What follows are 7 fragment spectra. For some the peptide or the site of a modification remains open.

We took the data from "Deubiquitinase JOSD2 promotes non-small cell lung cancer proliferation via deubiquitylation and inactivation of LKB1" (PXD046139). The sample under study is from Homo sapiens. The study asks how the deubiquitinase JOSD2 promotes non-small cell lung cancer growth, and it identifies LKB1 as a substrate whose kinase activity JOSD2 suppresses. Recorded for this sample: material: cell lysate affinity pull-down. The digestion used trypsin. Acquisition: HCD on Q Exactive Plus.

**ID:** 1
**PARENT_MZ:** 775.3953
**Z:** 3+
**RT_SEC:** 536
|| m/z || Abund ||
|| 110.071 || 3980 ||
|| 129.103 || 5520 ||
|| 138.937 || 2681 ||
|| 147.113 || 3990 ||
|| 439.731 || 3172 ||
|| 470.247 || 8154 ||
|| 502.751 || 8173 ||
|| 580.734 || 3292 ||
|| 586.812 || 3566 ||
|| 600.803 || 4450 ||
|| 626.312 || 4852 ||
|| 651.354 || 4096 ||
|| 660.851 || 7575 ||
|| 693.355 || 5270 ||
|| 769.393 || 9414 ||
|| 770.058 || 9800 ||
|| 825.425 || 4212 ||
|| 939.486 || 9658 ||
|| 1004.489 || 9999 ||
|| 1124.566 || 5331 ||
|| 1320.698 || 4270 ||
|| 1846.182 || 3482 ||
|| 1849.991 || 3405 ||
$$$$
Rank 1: EQDQRPLHPVANPH[Carbamidomethyl]AEISTK
Reliability: 0.25
Lower-ranked matches: EQDQRPLHPVANPHAE[Carbamidomethyl]ISTK - 0.10
The fragments leave the site open.
Fragment ions under the best match: 110.071 (imm(H)) | 129.103 (y1-H2O) | 147.113 (y1) | 470.247 (y8++) | 502.751 (b8++) | 600.803 (b10++) | 651.354 (y17+++) | 660.851 (y12++) | 693.355 (b12++) | 769.393 (parent-H2O+++) | 825.425 (y7-NH3) | 939.486 (y8) | 1004.489 (b8) | 1124.566 (y10) | 1320.698 (y12)

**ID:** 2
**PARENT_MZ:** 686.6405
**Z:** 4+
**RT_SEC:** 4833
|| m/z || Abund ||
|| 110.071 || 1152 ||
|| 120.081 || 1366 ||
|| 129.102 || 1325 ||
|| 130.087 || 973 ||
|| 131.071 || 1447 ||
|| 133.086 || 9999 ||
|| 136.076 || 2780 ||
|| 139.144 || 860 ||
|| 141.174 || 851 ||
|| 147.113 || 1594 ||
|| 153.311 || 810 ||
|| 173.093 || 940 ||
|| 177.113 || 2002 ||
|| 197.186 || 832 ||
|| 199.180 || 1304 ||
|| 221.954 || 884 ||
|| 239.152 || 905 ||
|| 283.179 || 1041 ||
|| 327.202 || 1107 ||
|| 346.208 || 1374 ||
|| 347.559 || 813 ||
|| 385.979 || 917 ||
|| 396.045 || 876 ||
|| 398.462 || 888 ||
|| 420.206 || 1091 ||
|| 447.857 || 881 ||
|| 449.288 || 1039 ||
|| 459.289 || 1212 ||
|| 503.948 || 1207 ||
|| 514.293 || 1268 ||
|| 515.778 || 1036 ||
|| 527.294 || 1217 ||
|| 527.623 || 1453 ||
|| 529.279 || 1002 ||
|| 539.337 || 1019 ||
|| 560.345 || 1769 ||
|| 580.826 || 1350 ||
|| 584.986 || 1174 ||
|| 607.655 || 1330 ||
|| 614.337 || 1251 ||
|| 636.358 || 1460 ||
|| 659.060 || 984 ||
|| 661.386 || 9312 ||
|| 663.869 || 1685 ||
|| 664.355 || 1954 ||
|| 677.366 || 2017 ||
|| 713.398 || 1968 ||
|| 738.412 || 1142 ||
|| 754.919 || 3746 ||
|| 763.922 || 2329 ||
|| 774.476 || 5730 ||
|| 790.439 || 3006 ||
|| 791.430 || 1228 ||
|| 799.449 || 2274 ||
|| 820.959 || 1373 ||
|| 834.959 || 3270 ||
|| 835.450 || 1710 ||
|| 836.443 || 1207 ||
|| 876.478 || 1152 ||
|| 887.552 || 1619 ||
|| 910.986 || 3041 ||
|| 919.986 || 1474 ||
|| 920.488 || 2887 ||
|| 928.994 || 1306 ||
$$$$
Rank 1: VVHLLN[Deamidated]DQHLGVVTAATSLITTLAQK
Reliability: 0.75
Lower-ranked matches: VVHLLNDQ[Deamidated]HLGVVTAATSLITTLAQK - 0.25
The fragments leave the site open.
Organism: Homo sapiens
Fragment ions under the best match: 110.071 (imm(H)) | 129.102 (y1-H2O) | 130.087 (y1-NH3) | 147.113 (y1) | 173.093 (internal TA) | 346.208 (y3) | 449.288 (b4) | 459.289 (y4) | 529.279 (b9++) | 560.345 (y5) | 614.337 (b11++) | 661.386 (y6) | 663.869 (b12++) | 713.398 (b13++) | 754.919 (b14-H2O++) | 763.922 (b14++) | 774.476 (y7) | 790.439 (b15-H2O++) | 799.449 (b15++) | 834.959 (b16++) | 876.478 (b17-H2O++) | 887.552 (y8) | 919.986 (b18-H2O++) | 920.488 (b8) | 928.994 (b18++)

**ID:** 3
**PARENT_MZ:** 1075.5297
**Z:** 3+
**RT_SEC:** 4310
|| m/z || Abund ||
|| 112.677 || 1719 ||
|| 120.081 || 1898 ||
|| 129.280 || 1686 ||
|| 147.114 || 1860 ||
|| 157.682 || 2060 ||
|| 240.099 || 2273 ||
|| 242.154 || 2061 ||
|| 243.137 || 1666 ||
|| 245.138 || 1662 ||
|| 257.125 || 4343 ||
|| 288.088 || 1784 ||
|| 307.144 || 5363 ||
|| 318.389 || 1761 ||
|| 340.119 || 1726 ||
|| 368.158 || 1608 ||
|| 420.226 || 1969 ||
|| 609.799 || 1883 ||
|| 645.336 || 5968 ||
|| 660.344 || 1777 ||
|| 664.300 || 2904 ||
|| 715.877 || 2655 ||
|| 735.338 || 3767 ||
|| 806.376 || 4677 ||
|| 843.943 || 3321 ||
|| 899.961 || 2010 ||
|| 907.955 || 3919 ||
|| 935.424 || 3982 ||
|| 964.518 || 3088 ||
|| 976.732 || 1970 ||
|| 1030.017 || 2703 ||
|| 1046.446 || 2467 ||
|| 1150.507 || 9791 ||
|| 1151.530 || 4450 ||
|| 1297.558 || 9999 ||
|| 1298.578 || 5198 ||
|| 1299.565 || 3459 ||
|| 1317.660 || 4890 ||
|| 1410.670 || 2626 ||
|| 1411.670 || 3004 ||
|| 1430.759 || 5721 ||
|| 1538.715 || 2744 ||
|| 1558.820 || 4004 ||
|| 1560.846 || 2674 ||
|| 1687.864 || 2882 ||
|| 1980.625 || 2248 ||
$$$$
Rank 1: LELC[Carbamidomethyl]AVHALNN[Ammonia-loss]VLQQQLFSQEAADEIC[Carbamidomethyl]K
Reliability: 0.35
Lower-ranked matches: LELC[Carbamidomethyl]AVHALN[Ammonia-loss]NVLQQQLFSQEAADEIC[Carbamidomethyl]K - 0.35
The fragments leave the site open.
Fragment ions under the best match: 120.081 (imm(F)) | 147.114 (y1) | 242.154 (internal LQ) | 243.137 (b2) | 257.125 (internal QQ) | 307.144 (y2) | 420.226 (y3) | 609.799 (b11++) | 664.300 (y5) | 715.877 (b13++) | 735.338 (y6) | 806.376 (y7) | 843.943 (b15++) | 907.955 (b16++) | 935.424 (y8) | 964.518 (b17++) | 1046.446 (y9-NH3) | 1150.507 (y10) | 1297.558 (y11) | 1317.660 (b12) | 1410.670 (y12) | 1411.670 (y12 iso1) | 1430.759 (b13) | 1538.715 (y13) | 1558.820 (b14)

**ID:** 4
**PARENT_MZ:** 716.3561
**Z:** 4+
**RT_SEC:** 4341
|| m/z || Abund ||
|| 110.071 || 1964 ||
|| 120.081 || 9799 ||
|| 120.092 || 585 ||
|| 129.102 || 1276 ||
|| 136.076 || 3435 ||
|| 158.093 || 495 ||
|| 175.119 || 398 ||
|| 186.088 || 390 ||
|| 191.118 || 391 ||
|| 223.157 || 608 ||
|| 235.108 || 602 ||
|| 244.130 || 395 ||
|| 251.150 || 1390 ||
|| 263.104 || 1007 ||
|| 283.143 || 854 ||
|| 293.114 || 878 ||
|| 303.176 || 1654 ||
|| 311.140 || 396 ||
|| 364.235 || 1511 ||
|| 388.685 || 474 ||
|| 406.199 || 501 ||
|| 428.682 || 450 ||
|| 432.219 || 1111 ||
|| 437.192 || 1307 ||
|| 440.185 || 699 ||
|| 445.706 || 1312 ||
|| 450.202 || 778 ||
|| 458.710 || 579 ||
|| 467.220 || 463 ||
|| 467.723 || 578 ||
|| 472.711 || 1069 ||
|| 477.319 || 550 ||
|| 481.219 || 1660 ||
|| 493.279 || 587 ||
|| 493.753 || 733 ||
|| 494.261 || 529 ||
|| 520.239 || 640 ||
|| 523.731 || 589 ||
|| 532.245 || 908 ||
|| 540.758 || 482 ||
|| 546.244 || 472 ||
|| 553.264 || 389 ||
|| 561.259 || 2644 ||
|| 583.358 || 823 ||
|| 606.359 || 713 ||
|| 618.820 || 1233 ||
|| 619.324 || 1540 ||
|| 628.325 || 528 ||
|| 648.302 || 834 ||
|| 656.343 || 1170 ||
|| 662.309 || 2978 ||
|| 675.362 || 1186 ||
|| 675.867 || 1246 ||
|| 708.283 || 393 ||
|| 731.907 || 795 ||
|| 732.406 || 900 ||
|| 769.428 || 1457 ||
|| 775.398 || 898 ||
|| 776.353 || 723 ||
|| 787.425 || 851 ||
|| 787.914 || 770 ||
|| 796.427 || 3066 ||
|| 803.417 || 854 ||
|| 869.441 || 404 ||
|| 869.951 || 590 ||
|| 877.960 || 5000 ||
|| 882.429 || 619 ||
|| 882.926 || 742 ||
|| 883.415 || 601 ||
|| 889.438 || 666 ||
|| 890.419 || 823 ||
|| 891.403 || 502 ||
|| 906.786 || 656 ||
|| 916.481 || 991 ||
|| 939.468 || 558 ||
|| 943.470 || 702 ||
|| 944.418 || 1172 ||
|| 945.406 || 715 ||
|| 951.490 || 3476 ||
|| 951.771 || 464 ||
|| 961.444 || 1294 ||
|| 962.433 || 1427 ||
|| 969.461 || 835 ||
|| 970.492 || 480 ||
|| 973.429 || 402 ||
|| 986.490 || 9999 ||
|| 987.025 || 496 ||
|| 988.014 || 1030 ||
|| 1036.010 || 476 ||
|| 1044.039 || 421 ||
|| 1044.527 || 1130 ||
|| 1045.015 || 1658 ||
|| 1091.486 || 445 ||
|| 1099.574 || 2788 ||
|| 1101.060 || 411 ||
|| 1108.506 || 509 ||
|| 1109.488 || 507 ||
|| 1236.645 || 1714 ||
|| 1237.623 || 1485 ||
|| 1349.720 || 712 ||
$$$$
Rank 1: FN[Deamidated]KEQQNAFYEILHLPNLTEEQR
Reliability: 0.98
Calculated monoisotopic mass: 2861.3984 Da
Cleavages seen: 20 of 22
Organism: Staphylococcus aureus
Fragment ions: 110.071 (imm(H)) | 120.081 (imm(F)) | 136.076 (imm(Y)) | 158.093 (y1-NH3) | 175.119 (y1) | 186.088 (internal NA) | 223.157 (internal LH-CO) | 235.108 (a2) | 244.130 (internal N[Deamidated]K) | 251.150 (internal LH) | 263.104 (b2) | 283.143 (internal FY-CO) | 293.114 (internal YE) | 303.176 (y2) | 311.140 (internal FY) | 364.235 (internal ILH) | 388.685 (b6++) | 406.199 (internal YEI) | 432.219 (y3) | 437.192 (b7-NH3++) | 440.185 (internal FYE) | 445.706 (b7++) | 472.711 (b8-NH3++) | 477.319 (internal ILHL) | 481.219 (b8++) | 493.279 (internal EILH) | 493.753 (y8++) | 520.239 (b4) | 546.244 (b9-NH3++) | 553.264 (internal FYEI) | 561.259 (y4) | 618.820 (y10++) | 619.324 (y10++ iso1) | 648.302 (b5) | 662.309 (y5) | 675.362 (y11++) | 675.867 (y11++ iso1) | 731.907 (y12++) | 732.406 (y12++ iso1) | 775.398 (y6) | 776.353 (b6) | 787.425 (y13-H2O++) | 787.914 (y13-NH3++) | 796.427 (y13++) | 869.441 (y14-NH3++) | 877.960 (y14++) | 882.429 (b14++) | 882.926 (b14++ iso1) | 889.438 (y7) | 944.418 (b8-NH3) | 951.490 (y15++) | 961.444 (b8) | 969.461 (y8-NH3) | 986.490 (y8) | 987.025 (y16++) | 1036.010 (b17-NH3++) | 1044.039 (y17++) | 1044.527 (b17++) | 1091.486 (b9-NH3) | 1099.574 (y9) | 1101.060 (b18++) | 1108.506 (b9) | 1236.645 (y10) | 1349.720 (y11)

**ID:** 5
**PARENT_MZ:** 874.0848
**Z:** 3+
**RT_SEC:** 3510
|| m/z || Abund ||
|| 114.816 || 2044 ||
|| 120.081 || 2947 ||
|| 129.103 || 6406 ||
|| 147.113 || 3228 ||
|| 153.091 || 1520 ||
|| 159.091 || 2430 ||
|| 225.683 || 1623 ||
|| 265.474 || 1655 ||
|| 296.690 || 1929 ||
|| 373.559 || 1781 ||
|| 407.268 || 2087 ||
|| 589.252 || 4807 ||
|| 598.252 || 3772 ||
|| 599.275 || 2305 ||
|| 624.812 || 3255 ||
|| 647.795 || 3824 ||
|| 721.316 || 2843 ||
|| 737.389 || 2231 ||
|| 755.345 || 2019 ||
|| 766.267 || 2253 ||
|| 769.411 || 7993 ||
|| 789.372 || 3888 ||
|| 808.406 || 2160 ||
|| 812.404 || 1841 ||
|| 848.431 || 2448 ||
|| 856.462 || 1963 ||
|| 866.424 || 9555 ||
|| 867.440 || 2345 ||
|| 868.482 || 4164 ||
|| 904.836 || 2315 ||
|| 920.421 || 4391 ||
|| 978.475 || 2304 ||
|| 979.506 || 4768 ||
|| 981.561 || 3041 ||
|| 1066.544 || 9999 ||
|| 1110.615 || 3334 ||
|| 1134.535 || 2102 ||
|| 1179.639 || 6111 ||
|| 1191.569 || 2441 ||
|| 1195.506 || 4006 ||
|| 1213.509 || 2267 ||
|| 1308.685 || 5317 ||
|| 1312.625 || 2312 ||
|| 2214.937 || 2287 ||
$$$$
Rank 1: N[Deamidated]GNHTPSSSVGSSVEISLENSELFK
Reliability: 0.80
Lower-ranked matches: NGN[Deamidated]HTPSSSVGSSVEISLENSELFK - 0.05
Organism: Homo sapiens
Fragment ions under the best match: 120.081 (imm(F)) | 129.103 (y1-H2O) | 147.113 (y1) | 407.268 (y3) | 598.252 (b13-H2O++) | 647.795 (b14-H2O++) | 721.316 (b15++) | 737.389 (y6) | 848.431 (y7-H2O) | 866.424 (y7) | 979.506 (y8) | 1066.544 (y9) | 1179.639 (y10) | 1195.506 (b13-H2O) | 1213.509 (b13) | 1308.685 (y11)

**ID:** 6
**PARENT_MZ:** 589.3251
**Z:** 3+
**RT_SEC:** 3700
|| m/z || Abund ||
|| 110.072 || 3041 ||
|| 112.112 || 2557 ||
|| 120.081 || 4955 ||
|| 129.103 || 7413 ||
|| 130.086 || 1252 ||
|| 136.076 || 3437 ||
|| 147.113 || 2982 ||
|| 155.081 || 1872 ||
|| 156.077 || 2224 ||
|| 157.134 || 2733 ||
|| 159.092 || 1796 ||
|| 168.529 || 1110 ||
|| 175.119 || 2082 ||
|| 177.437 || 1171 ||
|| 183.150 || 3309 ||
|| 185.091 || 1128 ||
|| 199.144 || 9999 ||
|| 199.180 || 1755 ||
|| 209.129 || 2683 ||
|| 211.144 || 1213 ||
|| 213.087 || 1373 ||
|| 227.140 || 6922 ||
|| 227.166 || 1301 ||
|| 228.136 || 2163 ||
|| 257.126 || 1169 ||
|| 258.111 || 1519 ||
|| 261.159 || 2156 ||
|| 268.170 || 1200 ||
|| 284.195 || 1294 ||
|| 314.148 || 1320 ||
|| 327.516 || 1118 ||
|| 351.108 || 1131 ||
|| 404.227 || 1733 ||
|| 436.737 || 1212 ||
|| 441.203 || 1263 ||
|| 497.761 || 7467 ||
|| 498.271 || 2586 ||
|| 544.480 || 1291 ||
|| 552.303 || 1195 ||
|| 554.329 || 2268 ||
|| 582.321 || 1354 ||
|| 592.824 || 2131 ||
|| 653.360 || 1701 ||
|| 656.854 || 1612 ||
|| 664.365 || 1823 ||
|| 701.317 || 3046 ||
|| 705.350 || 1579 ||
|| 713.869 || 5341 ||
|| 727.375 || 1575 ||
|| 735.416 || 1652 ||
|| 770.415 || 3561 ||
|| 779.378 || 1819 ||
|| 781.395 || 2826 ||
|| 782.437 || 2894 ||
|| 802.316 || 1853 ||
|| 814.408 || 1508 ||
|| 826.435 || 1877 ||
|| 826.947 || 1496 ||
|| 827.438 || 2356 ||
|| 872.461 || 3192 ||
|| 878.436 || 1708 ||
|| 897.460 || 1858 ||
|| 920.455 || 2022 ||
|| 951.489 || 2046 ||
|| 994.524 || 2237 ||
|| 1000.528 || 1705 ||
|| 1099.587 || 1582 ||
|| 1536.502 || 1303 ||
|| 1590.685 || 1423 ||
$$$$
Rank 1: [Delta:H(2)C(2)]-ISINQALQHAFIQEK
Reliability: 0.80
Fragment ions: 110.072 (imm(H)) | 112.112 (a1) | 120.081 (imm(F)) | 129.103 (y1-H2O) | 130.086 (y1-NH3) | 147.113 (y1) | 199.144 (a2) | 209.129 (b2-H2O) | 227.140 (b2) | 314.148 (internal NQA) | 436.737 (y7++) | 554.329 (a5) | 582.321 (b5) | 592.824 (y10++) | 653.360 (b6) | 656.854 (y11++) | 664.365 (y5) | 705.350 (y12-NH3++) | 713.869 (y12++) | 735.416 (y6) | 770.415 (y13++) | 872.461 (y7) | 1000.528 (y8)

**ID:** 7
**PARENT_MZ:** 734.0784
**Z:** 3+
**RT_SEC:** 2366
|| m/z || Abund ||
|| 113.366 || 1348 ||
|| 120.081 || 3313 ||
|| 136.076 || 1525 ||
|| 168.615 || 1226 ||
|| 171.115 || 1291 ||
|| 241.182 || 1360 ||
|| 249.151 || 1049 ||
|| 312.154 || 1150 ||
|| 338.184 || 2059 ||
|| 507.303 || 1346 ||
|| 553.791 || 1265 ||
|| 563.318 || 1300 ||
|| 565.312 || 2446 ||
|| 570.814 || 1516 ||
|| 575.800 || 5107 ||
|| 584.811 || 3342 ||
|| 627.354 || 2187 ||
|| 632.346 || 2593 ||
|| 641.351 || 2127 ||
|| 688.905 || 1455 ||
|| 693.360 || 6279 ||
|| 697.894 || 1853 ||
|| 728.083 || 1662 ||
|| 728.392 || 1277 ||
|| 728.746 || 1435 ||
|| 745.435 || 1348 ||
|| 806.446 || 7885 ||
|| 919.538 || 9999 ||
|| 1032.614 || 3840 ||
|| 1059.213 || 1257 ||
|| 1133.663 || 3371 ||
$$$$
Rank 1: LHNK[Methyl]PTFSQTILIQNIYR
Reliability: 0.35
Fragment ions: 120.081 (imm(F)) | 136.076 (imm(Y)) | 338.184 (y2) | 507.303 (b4) | 565.312 (y4) | 575.800 (b10-H2O++) | 584.811 (b10++) | 632.346 (b11-H2O++) | 641.351 (b11++) | 693.360 (y5) | 697.894 (b12++) | 728.083 (parent-H2O+++) | 728.392 (parent-NH3+++) | 745.435 (b13-H2O++) | 806.446 (y6) | 919.538 (y7) | 1032.614 (y8) | 1133.663 (y9)